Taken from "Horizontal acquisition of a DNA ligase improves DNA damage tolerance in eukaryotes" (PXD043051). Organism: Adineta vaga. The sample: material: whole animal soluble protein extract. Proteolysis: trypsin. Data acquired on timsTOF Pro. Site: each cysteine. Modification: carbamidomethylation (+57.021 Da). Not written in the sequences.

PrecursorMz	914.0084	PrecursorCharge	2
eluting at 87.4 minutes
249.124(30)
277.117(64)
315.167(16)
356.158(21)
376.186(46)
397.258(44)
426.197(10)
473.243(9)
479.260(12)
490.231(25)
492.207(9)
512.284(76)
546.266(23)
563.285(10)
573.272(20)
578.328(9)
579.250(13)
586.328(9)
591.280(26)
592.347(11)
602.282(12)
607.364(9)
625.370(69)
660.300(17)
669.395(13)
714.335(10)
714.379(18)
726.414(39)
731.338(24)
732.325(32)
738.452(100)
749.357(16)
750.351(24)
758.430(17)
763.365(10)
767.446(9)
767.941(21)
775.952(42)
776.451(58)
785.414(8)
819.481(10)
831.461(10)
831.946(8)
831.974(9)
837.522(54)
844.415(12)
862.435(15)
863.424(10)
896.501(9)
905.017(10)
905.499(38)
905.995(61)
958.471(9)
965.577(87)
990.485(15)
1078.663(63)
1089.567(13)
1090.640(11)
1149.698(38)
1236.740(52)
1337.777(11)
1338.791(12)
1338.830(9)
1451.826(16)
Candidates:
- FEVNTSAIQVLIDHIK	secure, 99%
Calculated monoisotopic mass: 1825.9938 Da | Explained intensity: 81% | Bond coverage: 12 of 15
Fragment annotation: 738.452 y6, 965.577 y8, 512.284 y4, 625.370 y5, 277.117 b2, 1078.663 y9, 905.995 precursor-17^2 13C, 776.451 y14^2 13C, 837.522 y7, 1236.740 y11, 376.186 b3, 397.258 y3, 775.952 y14^2, 726.414 y13^2, 905.499 precursor-17^2, 1149.698 y10, 732.325 b7-17, 249.124 a2, 591.280 b5, 490.231 b4, 731.338 b7-18, 573.272 b5-18, 660.300 b6-18, 749.357 b7, 315.167 int VNT, 1451.826 y13, 990.485 b9, 862.435 b8, 669.395 y12^2, 1089.567 b10, 479.260 int LIDH, 1338.791 y12 13C, 844.415 b8-18, 1337.777 y12, 831.461 y15-18^2, 563.285 a5, 905.017 precursor-18^2, 607.364 y5-18, 767.446 y14-17^2, 831.946 b15-18^2